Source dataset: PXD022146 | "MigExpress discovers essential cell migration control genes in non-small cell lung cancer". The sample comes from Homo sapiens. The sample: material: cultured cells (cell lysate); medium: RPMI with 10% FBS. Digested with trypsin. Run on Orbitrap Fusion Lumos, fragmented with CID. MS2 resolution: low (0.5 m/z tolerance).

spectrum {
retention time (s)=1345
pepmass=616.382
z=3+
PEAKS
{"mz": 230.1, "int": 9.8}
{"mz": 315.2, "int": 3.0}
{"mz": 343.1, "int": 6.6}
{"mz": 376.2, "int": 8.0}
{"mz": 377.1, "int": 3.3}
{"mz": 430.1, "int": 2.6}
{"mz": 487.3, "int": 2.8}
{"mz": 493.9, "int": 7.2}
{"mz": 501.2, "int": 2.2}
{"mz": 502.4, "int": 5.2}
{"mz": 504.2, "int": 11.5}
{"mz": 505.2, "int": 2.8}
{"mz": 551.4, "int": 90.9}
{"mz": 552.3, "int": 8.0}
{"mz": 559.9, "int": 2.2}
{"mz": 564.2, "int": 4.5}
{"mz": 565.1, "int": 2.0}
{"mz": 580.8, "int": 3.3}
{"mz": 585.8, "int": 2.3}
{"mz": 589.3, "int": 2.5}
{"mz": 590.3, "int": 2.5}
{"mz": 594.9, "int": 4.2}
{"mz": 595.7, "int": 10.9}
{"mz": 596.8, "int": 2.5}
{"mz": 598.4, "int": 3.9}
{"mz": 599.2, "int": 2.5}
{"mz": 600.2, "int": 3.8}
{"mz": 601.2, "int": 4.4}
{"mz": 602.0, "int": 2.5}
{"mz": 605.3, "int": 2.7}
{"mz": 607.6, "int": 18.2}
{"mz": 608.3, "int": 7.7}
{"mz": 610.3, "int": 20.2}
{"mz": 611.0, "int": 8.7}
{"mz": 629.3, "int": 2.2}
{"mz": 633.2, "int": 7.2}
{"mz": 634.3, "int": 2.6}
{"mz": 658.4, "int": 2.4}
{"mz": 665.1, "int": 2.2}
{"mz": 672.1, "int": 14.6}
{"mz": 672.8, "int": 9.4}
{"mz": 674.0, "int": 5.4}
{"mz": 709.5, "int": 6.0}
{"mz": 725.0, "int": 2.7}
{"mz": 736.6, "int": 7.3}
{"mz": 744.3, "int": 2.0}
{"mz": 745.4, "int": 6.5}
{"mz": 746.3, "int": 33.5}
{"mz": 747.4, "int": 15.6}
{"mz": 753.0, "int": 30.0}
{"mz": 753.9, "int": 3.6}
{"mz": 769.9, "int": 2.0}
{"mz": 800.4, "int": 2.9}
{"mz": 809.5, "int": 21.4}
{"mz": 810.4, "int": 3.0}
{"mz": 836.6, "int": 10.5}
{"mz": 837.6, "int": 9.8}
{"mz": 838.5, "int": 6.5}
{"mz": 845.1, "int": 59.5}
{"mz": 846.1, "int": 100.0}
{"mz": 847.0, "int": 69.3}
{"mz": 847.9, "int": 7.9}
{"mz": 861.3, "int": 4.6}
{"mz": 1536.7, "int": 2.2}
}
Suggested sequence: (+229.16)-LSAQK(+229.16)DLEQK(+229.16)
Posterior probability: 0.99
Other possibilities: n/a
Chemical formula: C73[13C]12H146N17[15N]3O24
Calculated monoisotopic mass: 1846.1132 Da
Intensity explained: 38%
Backbone bonds with an ion: 9 of 9
From protein: Targeting protein for Xklp2 (TPX2, Q9ULW0)
Protein positions: 124-133
Species: Homo sapiens
Measured neutral mass: 1846.124 Da
Assignments:
376.2  y1
504.2  y2
633.2  y3
746.3  y4
861.3  y5
709.5  y8^2+
753.0  y9^2+
343.1  b1
430.1  b2
501.2  b3
629.3  b4
493.9  b5^2+
551.4  b6^2+
607.6  b7^2+
672.1  b8^2+
736.6  b9^2+
487.3  y2-NH3
505.2  y2 isotope
634.3  y3 isotope
747.4  y4 isotope